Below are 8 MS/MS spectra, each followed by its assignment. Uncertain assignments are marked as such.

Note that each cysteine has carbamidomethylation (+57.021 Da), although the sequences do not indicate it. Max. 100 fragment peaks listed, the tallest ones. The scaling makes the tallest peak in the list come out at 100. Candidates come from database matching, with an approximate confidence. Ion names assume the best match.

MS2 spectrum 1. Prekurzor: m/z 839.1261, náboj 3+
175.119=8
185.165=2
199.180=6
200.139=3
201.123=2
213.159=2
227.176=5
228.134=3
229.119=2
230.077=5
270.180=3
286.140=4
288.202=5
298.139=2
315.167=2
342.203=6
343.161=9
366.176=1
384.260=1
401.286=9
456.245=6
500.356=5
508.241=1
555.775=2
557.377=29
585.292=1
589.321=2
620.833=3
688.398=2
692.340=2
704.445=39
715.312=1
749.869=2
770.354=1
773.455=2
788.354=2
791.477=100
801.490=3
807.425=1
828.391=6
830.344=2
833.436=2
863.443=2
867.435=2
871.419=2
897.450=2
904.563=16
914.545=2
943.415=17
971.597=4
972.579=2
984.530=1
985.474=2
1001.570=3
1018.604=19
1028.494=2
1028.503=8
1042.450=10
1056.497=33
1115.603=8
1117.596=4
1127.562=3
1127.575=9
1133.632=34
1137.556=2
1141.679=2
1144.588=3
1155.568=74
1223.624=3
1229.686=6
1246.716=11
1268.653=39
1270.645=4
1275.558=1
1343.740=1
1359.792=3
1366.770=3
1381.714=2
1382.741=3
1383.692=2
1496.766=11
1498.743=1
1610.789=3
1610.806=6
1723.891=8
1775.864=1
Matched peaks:
175.119 y1 +R
288.202 y2 +I
401.286 y3 +I
500.356 y4 +V
557.377 y5 +G
704.445 y6 +F
791.477 y7 +S
904.563 y8 +L
1018.604 y9 +N
1133.632 y10 +D
1246.716 y11 +L
1359.792 y12 +L
286.140 b3 +IGD
828.391 b7
943.415 b8 +D
1056.497 b9 +L
1155.568 b10 +V
1268.653 b11 +L
1496.766 b13 +LD
1610.806 b14 +N
1723.891 b15 +L
384.260 y3-NH3
1001.570 y9-NH3
1229.686 y11-NH3
1137.556 b10-H2O
897.450 b16-NH3^2
1028.503 a9
1127.575 a10
185.165 int(LV-CO)
199.180 int(LL-CO)
200.139 int(NL-CO)
201.123 int(LS)
213.159 int(LV)
227.176 int(LL)
228.134 int(NL)
229.119 int(DL)
230.077 int(DN)
270.180 int(GVI)
315.167 int(NLS)
342.203 int(LLD)
343.161 int(LDN)
366.176 int(LHD)
456.245 int(LLDN)
Best candidate: IGDYELHDLVLLDNLSFGVIIR with an M+1 precursor
Reliability: confident
Bond coverage: 16 of 21

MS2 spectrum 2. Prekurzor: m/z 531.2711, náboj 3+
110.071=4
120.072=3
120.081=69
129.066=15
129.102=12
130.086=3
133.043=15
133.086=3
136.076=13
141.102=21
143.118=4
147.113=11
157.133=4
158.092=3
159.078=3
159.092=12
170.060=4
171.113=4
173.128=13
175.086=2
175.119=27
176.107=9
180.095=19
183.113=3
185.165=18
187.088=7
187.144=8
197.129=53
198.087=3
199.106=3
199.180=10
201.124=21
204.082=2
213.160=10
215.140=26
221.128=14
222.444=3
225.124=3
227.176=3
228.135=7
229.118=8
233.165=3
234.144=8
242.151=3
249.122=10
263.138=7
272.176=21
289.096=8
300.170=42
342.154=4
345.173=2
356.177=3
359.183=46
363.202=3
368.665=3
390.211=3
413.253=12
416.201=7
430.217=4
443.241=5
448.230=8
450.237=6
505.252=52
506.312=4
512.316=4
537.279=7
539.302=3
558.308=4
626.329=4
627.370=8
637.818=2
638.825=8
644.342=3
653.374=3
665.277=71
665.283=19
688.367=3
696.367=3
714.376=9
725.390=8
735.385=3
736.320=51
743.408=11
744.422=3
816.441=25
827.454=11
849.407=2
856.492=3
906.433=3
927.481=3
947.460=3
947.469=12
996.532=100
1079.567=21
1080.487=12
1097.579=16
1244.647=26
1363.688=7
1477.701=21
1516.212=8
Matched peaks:
175.119 y1 +R
448.230 y3 +AW[Oxidation]
505.252 y4 +G
665.283 y5 +C
736.320 y6 +A
368.665 y6^2
849.407 y7 +L
906.433 y8 +G
1080.487 y10 +SS
300.170 b2 +LW
413.253 b3 +L
743.408 b7
856.492 b8 +L
158.092 y1-NH3
359.183 y2-H2O
430.217 y3-H2O
637.818 y12-H2O^2
272.176 a2
242.151 int(GLA)
289.096 int(ACG)
133.043 imm C(cam)
159.092 imm W
Best candidate: LWLVSSGLACGAW[Oxidation]R
Reliability: leaning

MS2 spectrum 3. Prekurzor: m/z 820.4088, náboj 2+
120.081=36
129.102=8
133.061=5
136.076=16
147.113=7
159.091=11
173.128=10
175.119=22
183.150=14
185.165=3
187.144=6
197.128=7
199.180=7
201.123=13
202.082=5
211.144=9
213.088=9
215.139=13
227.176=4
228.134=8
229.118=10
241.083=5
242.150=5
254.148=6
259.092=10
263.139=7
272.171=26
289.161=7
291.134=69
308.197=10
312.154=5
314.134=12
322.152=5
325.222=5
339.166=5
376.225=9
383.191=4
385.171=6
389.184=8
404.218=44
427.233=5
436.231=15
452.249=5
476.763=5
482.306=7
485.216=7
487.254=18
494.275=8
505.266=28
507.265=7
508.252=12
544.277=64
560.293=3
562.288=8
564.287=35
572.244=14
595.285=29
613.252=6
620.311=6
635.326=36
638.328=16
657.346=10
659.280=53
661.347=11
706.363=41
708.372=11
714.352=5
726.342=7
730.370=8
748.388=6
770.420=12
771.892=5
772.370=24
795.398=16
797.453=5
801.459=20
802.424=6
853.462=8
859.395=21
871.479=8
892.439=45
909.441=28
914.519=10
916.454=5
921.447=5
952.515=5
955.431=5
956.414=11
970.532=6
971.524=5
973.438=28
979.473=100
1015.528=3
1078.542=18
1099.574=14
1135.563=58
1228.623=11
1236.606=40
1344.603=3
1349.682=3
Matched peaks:
175.119 y1 +R
289.161 y2 +N
436.231 y3 +F
507.265 y4 +A
564.287 y5 +G
635.326 y6 +A
706.363 y7 +A
892.439 y8 +W
979.473 y9 +S
1078.542 y10 +V
1135.563 y11 +G
1236.606 y12 +T
1349.682 y13 +L
291.134 b2 +[Formyl]-YV
404.218 b3 +L
505.266 b4 +T
562.288 b5 +G
748.388 b7 +VS
487.254 b4-H2O
544.277 b5-H2O
730.370 b7-H2O
916.454 b8-H2O
263.139 a2
376.225 a3
187.144 int(LT-CO)
197.128 int(LT-H2O)
215.139 int(LT)
120.081 imm F
136.076 imm Y
159.091 imm W
Best candidate: [Formyl]-YVLTGVSWAAGAFNR
Reliability: fairly confident
Mass error: -7.6 ppm; Bond coverage: 13 of 14

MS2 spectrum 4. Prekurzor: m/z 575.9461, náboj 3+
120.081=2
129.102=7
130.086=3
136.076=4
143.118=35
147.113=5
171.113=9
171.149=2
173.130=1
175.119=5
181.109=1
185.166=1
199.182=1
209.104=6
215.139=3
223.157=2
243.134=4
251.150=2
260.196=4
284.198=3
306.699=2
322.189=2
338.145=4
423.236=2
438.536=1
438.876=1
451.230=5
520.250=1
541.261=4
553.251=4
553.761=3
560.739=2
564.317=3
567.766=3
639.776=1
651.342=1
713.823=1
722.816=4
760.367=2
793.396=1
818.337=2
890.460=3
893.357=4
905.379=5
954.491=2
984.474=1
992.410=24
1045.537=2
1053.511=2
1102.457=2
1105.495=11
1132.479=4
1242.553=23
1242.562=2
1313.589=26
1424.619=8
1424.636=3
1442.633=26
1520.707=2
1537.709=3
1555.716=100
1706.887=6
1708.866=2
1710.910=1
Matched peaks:
175.119 y1 +R
905.379 y7
992.410 y8 +S
1105.495 y9 +L
553.251 y9^2
1242.553 y10 +H
1313.589 y11 +A
1442.633 y12 +E
1555.716 y13 +L
171.113 b2 +GI
284.198 b3 +L
1424.619 y12-H2O
1537.709 y13-H2O
143.118 a2
181.109 int(AH-CO)
209.104 int(AH)
215.139 int(LE-CO)
223.157 int(HL-CO)
243.134 int(LE)
251.150 int(HL)
322.189 int(AHL)
338.145 int(EAH)
451.230 int(LEAH)
Best candidate: GILEAHLSSCD[Dehydrated]EKER
Reliability: leaning
Lower-ranked matches: GILEAHLSSCDEKE[Dehydrated]R, doubtful; GILEAHLSSCDE[Dehydrated]KER, doubtful
Same sequence; the site is what is uncertain.

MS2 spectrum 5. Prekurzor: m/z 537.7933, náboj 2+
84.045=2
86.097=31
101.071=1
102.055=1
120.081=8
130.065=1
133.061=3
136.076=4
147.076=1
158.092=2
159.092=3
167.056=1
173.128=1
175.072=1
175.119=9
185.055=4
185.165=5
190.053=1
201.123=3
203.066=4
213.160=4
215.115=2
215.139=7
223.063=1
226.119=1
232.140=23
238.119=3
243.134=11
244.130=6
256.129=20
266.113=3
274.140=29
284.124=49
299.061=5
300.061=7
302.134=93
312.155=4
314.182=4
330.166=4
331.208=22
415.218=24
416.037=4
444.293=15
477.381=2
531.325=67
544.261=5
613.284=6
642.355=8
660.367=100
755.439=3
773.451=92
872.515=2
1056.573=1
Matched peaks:
175.119 y1 +R
232.140 y2 +G
331.208 y3 +V
444.293 y4 +I
531.325 y5 +S
660.367 y6 +E
773.451 y7 +L
872.515 y8 +V
203.066 b2 +[Formyl]-SS
302.134 b3 +V
415.218 b4 +L
544.261 b5 +E
158.092 y1-NH3
215.115 y2-NH3
314.182 y3-NH3
642.355 y6-H2O
755.439 y7-H2O
185.055 b2-H2O
284.124 b3-H2O
613.284 b6-H2O
175.072 a2
274.140 a3
173.128 int(SI-CO)
185.165 int(VL-CO)
201.123 int(SI)
213.160 int(VL)
215.139 int(LE-CO)
243.134 int(LE)
312.155 int(LES-H2O)
330.166 int(LES)
84.045 imm E-H2O
86.097 imm L/I
102.055 imm E
Best candidate: [Formyl]-SSVLESIVGR
Reliability: leaning

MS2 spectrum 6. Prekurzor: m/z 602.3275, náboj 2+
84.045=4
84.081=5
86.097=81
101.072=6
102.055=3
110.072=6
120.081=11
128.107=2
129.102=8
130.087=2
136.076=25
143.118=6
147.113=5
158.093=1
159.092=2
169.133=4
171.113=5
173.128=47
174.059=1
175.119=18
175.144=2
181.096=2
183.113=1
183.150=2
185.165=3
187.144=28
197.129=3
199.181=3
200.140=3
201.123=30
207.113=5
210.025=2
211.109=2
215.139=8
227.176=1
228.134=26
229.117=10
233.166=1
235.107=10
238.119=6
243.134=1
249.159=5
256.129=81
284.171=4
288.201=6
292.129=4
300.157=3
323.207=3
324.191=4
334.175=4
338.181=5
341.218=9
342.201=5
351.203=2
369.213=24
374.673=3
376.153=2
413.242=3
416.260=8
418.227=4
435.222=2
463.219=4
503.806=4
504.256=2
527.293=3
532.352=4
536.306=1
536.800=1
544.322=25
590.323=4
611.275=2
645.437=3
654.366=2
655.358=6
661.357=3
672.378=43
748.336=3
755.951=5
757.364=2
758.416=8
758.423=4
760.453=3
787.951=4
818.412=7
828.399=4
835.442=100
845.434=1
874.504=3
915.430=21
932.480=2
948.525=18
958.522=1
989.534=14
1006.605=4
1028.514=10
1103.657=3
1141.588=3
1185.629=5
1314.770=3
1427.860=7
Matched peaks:
175.119 y1 +R
288.201 y2 +L
416.260 y3 +Q
544.322 y4 +Q
672.378 y5 +Q
835.442 y6 +Y
418.227 y6^2
948.525 y7 +L
256.129 b2 +[Formyl]-NL
369.213 b3 +L
158.093 y1-NH3
527.293 y4-NH3
655.358 y5-NH3
818.412 y6-NH3
238.119 b2-H2O
351.203 b3-H2O
228.134 a2
341.218 a3
199.181 int(LL-CO)
227.176 int(LL)
292.129 int(YQ)
84.045 imm Q-NH3
86.097 imm L/I
101.072 imm Q
136.076 imm Y
Best candidate: [Formyl]-NLLYQQQLR
Reliability: fairly confident
Mass error: -0.3 ppm; Bond coverage: 7 of 8

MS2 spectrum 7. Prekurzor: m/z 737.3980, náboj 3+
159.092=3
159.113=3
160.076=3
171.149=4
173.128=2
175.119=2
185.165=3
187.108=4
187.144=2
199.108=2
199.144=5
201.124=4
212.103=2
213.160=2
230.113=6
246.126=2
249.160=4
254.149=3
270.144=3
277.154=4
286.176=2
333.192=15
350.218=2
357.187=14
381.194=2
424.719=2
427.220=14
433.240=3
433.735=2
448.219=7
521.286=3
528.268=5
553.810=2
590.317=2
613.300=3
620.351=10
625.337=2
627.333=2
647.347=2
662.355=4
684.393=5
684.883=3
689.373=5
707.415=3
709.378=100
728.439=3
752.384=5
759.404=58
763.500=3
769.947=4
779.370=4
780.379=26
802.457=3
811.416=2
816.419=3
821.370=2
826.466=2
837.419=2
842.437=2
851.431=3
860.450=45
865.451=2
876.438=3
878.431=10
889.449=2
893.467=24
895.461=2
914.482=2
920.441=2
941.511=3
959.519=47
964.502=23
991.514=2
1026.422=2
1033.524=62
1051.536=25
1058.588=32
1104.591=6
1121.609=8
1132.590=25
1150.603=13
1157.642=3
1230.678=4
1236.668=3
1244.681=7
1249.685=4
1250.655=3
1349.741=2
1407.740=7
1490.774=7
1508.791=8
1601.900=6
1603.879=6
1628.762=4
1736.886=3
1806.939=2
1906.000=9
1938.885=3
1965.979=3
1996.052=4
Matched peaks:
333.192 y2 +WK
448.219 y3 +D
662.355 y5 +TL
759.404 y6 +P
860.450 y7 +T
959.519 y8 +V
1058.588 y9 +V
1244.681 y11 +SV
1996.052 y18
213.160 b2 +LV
350.218 b3 +H
521.286 b5 +GN
620.351 b6 +V
780.379 b7 +C
893.467 b8 +L
964.502 b9 +A
1051.536 b10 +S
1150.603 b11 +V
1249.685 b12 +V
625.337 b12^2
842.437 y7-H2O
941.511 y8-H2O
876.438 b8-NH3
1033.524 b10-H2O
1132.590 b11-H2O
185.165 a2
752.384 a7
1104.591 parent^2
159.113 int(SV-CO)
171.149 int(VV-CO)
173.128 int(VT-CO)
187.108 int(SV)
199.108 int(TP)
199.144 int(VV)
201.124 int(VT)
286.176 int(SVV)
427.220 int(PTLD)
613.300 int(PTLDW)
159.092 imm W
Best candidate: LVHGNVCLASVVVTPTLDWK with an M+2 precursor
Reliability: confident
Bond coverage: 15 of 19

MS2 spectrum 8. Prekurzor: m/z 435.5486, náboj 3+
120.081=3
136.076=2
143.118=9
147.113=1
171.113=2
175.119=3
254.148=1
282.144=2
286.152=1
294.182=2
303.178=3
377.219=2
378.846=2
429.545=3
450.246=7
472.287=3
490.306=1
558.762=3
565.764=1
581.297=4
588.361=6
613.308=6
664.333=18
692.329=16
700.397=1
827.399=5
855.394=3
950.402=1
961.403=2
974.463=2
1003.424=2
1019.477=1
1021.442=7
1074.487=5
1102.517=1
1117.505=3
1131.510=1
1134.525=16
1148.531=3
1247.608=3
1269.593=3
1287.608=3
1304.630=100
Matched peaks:
175.119 y1 +R
303.178 y2 +Q
450.246 y3 +F
613.308 y4 +Y
950.402 y7 +LGE[Cation:Ca]
1021.442 y8 +A
1134.525 y9 +L
378.846 y9^3
1247.608 y10 +L
171.113 b2 +GL
692.329 b7
855.394 b8 +Y
286.152 y2-NH3
1003.424 y8-H2O
1117.505 y9-NH3
558.762 y9-H2O^2
143.118 a2
664.333 a7
827.399 a8
429.545 parent-H2O^3
1304.630 parent
120.081 imm F
136.076 imm Y
Best candidate: GLLALGEYFQR with a calcium ion in place of two protons (+37.947 Da); the site is not settled
Reliability: fairly confident

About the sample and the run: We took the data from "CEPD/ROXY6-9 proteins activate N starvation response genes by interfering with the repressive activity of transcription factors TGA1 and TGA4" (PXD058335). Material from Arabidopsis thaliana was analysed. Proximity labeling (TurboID) was used to identify proteins near the glutaredoxin-like protein ROXY9/CEPD in Arabidopsis roots, to understand how CEPDs activate nitrogen starvation response genes through TGA1/TGA4 transcription factors. Roots from UBQ10:HA2-TurboID-ROXY9 lines (cepd quadruple mutant background) and a UBQ10:HA2-TurboID control line, grown under full-nutrition or full-to-low nitrogen transfer regimes, were biotin-labeled in 4 independent experiments. Protease used: trypsin. Instrument of acquisition: Q Exactive HF. Processing: isotope clusters collapsed and converted to charge 1; other peaks left as measured.